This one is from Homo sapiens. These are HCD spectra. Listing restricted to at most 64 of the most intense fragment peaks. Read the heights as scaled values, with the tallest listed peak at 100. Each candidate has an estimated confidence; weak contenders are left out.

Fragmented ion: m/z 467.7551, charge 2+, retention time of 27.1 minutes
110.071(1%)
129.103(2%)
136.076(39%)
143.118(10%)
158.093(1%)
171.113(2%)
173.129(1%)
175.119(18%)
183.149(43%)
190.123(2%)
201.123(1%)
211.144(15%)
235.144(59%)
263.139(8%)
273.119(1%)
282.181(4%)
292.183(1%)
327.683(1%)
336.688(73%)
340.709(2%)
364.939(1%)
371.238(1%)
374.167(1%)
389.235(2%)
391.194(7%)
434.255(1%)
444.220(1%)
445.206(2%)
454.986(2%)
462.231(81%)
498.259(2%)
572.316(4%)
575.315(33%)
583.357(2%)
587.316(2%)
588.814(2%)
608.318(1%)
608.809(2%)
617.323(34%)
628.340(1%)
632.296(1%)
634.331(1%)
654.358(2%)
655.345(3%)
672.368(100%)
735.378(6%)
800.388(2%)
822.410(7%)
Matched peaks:
- Y immonium, 136.076
- y1-NH3+, 158.093
- y1+, 175.119
- internal-PI-CO, 183.149
- internal-PI, 211.144
- a2+, 235.144
- b2+, 263.139
- y2-NH3+, 273.119
- internal-PIA, 282.181
- y6-H2O++, 327.683
- y6++, 336.688
- y3-NH3+, 374.167
- y3+, 391.194
- y4-H2O+, 444.220
- y4-NH3+, 445.206
- y4+, 462.231
- internal-PIATD, 498.259
- y5+, 575.315
- y6-H2O+, 654.358
- y6-NH3+, 655.345
- y6+, 672.368
Possible identities:
* YVPIATDR (99%)
Formula: C42H67N11O13
Mass error: +3.9 ppm
Backbone bonds with an ion: 5 of 7
Organism: Homo sapiens
Neutral mass: 933.496 Da
Residues the ladder does not order: Y1-V2, T6-D7